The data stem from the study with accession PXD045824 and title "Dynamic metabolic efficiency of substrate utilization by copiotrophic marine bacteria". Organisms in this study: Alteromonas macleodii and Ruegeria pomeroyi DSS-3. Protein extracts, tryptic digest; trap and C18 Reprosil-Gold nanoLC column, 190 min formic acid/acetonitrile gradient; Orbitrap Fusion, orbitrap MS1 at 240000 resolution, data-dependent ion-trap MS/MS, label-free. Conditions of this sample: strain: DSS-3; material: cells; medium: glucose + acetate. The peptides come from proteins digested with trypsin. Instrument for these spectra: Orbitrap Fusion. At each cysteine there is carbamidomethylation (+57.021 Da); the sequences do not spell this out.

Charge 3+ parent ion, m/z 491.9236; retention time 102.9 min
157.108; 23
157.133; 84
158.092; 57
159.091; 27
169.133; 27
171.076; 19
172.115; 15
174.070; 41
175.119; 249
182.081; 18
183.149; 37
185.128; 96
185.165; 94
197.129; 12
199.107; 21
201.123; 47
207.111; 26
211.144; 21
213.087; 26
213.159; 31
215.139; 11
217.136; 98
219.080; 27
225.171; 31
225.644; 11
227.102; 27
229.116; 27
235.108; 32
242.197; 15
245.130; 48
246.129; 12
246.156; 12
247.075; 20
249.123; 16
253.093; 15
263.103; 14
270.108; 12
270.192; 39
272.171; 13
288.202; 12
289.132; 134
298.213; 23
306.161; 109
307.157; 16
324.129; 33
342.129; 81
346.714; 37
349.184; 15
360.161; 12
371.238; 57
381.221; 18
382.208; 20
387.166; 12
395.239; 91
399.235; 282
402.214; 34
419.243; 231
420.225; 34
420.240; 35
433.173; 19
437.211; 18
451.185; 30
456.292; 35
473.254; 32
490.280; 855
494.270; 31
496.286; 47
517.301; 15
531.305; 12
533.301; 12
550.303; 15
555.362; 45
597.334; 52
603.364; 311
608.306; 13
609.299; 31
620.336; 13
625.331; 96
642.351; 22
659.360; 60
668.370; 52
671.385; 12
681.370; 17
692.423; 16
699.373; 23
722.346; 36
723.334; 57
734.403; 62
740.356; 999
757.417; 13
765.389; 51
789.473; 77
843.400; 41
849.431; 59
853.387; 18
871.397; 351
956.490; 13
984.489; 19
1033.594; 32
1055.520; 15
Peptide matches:
#1 RIEPEDMIALMR, 99%
Elemental formula: C62H108N18O19S2
Monoisotopic mass: 1472.7480 Da
Bonds covered: 10 of 11
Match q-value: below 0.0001
Taxon: Ruegeria pomeroyi
Observed mass: 1472.749 Da
Order taken from the database: R1-I2
Peak annotations:
y1-H2O	157.11
internal-IA-CO	157.13
y1-NH3	158.09
y1	175.12
internal-IA	185.13
internal-EP-CO	199.11
internal-MI-CO	217.14
internal-DM-CO	219.08
internal-EP	227.10
a2	242.20
internal-MI	245.13
internal-DM	247.08
b2	270.19
y2-NH3	289.13
internal-IAL	298.21
y2	306.16
internal-PED	342.13
internal-DMI	360.16
a3	371.24
b3-H2O	381.22
b3-NH3	382.21
b3	399.24
y3-NH3	402.21
y3	419.24
y4-NH3	473.25
y4	490.28
b4	496.29
a5	597.33
y5	603.36
b5-NH3	608.31
b5	625.33
b6-H2O	722.35
b6-NH3	723.33
y6	734.40
b6	740.36
a7	843.40
y7	849.43
b7-H2O	853.39
b7	871.40
a8	956.49
b8	984.49
b9	1055.52